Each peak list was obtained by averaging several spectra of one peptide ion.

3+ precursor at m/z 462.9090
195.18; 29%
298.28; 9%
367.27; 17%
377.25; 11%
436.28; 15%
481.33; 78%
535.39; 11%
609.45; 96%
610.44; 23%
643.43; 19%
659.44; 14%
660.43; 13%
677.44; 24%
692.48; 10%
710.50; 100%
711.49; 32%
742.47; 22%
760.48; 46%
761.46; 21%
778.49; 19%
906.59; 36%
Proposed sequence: NAGHTPVTIFSSR, fairly confident, 90%
Modified residues: none
Calculated mass: 1385.7052 Da
Intensity explained: 77%
Residues whose order the peaks leave open: N1-T5, P6-V7, I9-R13
What each peak is: y5 609.45; y6 710.50; y8 906.59; b5 481.33; b7 677.44; b8 778.49; y6-H2O 692.48; b7-H2O 659.44; b8-H2O 760.48; y5 isotope 610.44; y6 isotope 711.49; b8-H2O isotope 761.46

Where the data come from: Source species: Zea mays. The peptide ions were fragmented by HCD. Fragment m/z values are accurate only to about 0.5.